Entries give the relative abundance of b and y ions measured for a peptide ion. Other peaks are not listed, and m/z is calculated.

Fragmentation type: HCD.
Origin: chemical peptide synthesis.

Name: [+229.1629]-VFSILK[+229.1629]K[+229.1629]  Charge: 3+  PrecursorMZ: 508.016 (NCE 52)
pic 329.239 intensité 100 (b1)
pic 376.276 intensité 77 (y1)
pic 423.812 intensité 3 (y3 2+)
pic 476.307 intensité 59 (b2)
pic 523.871 intensité 4 (y5 2+)
pic 563.339 intensité 92 (b3)
pic 597.405 intensité 3 (y6 2+)
pic 676.423 intensité 24 (b4)
pic 733.534 intensité 8 (y2)
pic 789.507 intensité 11 (b5)
pic 846.618 intensité 6 (y3)

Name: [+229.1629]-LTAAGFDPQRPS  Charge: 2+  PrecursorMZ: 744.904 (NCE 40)
pic 203.103 intensité 17 (y2)
pic 343.254 intensité 33 (b1)
pic 359.204 intensité 6 (y3)
pic 444.302 intensité 21 (b2)
pic 452.220 intensité 1 (y8 2+)
pic 487.262 intensité 2 (y4)
pic 515.339 intensité 17 (b3)
pic 584.315 intensité 100 (y5)
pic 586.376 intensité 10 (b4)
pic 643.398 intensité 11 (b5)
pic 790.466 intensité 3 (b6)
pic 905.493 intensité 20 (b7)
pic 1045.506 intensité 1 (y10)
pic 1146.554 intensité 1 (y11)

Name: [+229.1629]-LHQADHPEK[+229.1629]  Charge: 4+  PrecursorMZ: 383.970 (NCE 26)
pic 240.660 intensité 12 (b2 2+)
pic 301.689 intensité 100 (y3 2+)
pic 304.690 intensité 10 (b3 2+)
pic 311.170 intensité 3 (b6 3+)
pic 340.208 intensité 2 (b4 2+)
pic 343.254 intensité 19 (b1)
pic 370.219 intensité 5 (y4 2+)
pic 376.276 intensité 31 (y1)
pic 386.535 intensité 2 (b8 3+)
pic 397.542 intensité 2 (y8 3+)
pic 397.722 intensité 20 (b5 2+)
pic 427.732 intensité 5 (y5 2+)
pic 463.251 intensité 14 (y6 2+)
pic 466.251 intensité 24 (b6 2+)
pic 480.313 intensité 20 (b2)
pic 505.318 intensité 38 (y2)
pic 527.280 intensité 10 (y7 2+)
pic 602.371 intensité 25 (y3)
pic 608.372 intensité 5 (b3)
pic 679.409 intensité 5 (b4)
pic 794.436 intensité 32 (b5)

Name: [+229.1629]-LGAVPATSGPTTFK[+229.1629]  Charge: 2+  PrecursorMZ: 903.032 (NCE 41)
pic 343.254 intensité 19 (b1)
pic 376.276 intensité 22 (y1)
pic 400.276 intensité 52 (b2)
pic 471.313 intensité 100 (b3)
pic 523.344 intensité 14 (y2)
pic 570.381 intensité 32 (b4)
pic 624.392 intensité 9 (y3)
pic 725.440 intensité 2 (y4)
pic 738.471 intensité 3 (b6)
pic 822.492 intensité 7 (y5)
pic 839.519 intensité 1 (b7)
pic 879.514 intensité 7 (y6)
pic 966.546 intensité 5 (y7)
pic 1067.593 intensité 3 (y8)
pic 1138.631 intensité 2 (y9)
pic 1235.683 intensité 6 (y10)

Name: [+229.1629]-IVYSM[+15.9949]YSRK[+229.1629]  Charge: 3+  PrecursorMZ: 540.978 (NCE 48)
pic 266.692 intensité 16 (y2 2+)
pic 310.208 intensité 7 (y3 2+)
pic 343.254 intensité 100 (b1)
pic 376.276 intensité 61 (y1)
pic 391.740 intensité 10 (y4 2+)
pic 442.323 intensité 89 (b2)
pic 605.386 intensité 34 (b3)
pic 619.409 intensité 2 (y3)
pic 623.329 intensité 2 (b8 2+)
pic 692.418 intensité 24 (b4)
pic 782.472 intensité 2 (y4)

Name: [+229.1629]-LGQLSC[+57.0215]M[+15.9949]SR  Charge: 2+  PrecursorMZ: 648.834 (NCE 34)
pic 175.119 intensité 74 (y1)
pic 262.151 intensité 32 (y2)
pic 343.254 intensité 100 (b1)
pic 400.276 intensité 28 (b2)
pic 409.186 intensité 3 (y3)
pic 528.334 intensité 71 (b3)
pic 569.217 intensité 3 (y4)
pic 641.418 intensité 45 (b4)
pic 656.249 intensité 9 (y5)
pic 728.450 intensité 37 (b5)
pic 769.333 intensité 7 (y6)
pic 888.481 intensité 26 (b6)
pic 897.392 intensité 3 (y7)
pic 954.413 intensité 18 (y8)
pic 1122.548 intensité 4 (b8)

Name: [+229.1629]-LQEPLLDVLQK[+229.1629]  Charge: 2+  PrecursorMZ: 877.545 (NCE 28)
pic 343.254 intensité 40 (b1)
pic 376.276 intensité 34 (y1)
pic 471.313 intensité 32 (b2)
pic 504.334 intensité 22 (y2)
pic 577.871 intensité 7 (y8 2+)
pic 600.355 intensité 100 (b3)
pic 617.418 intensité 18 (y3)
pic 697.408 intensité 6 (b4)
pic 706.422 intensité 2 (y10 2+)
pic 716.487 intensité 52 (y4)
pic 810.492 intensité 10 (b5)
pic 831.514 intensité 19 (y5)
pic 923.576 intensité 15 (b6)
pic 944.598 intensité 11 (y6)
pic 1038.603 intensité 41 (b7)
pic 1137.672 intensité 12 (b8)
pic 1154.735 intensité 72 (y8)
pic 1250.756 intensité 13 (b9)
pic 1283.777 intensité 14 (y9)
pic 1378.814 intensité 10 (b10)
pic 1411.836 intensité 16 (y10)

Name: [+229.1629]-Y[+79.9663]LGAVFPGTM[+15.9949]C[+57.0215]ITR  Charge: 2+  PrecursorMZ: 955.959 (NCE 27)
pic 175.119 intensité 15 (y1)
pic 276.167 intensité 4 (y2)
pic 389.251 intensité 5 (y3)
pic 473.200 intensité 32 (b1)
pic 549.281 intensité 5 (y4)
pic 586.284 intensité 21 (b2)
pic 643.305 intensité 11 (b3)
pic 714.343 intensité 20 (b4)
pic 813.411 intensité 65 (b5)
pic 951.439 intensité 80 (y8)
pic 960.479 intensité 100 (b6)
pic 1098.507 intensité 40 (y9)
pic 1197.575 intensité 9 (y10)
pic 1325.634 intensité 14 (y12)
pic 1438.718 intensité 8 (y13)

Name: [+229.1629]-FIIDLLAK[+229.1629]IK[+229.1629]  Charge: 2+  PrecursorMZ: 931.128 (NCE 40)
pic 376.276 intensité 46 (y1)
pic 377.239 intensité 100 (b1)
pic 489.360 intensité 27 (y2)
pic 490.323 intensité 61 (b2)
pic 603.407 intensité 25 (b3)
pic 718.434 intensité 95 (b4)
pic 831.518 intensité 24 (b5)
pic 846.618 intensité 33 (y3)
pic 917.655 intensité 27 (y4)
pic 944.602 intensité 19 (b6)
pic 1015.639 intensité 22 (b7)
pic 1143.823 intensité 20 (y6)
pic 1258.850 intensité 27 (y7)
pic 1371.934 intensité 21 (y8)
pic 1372.897 intensité 22 (b8)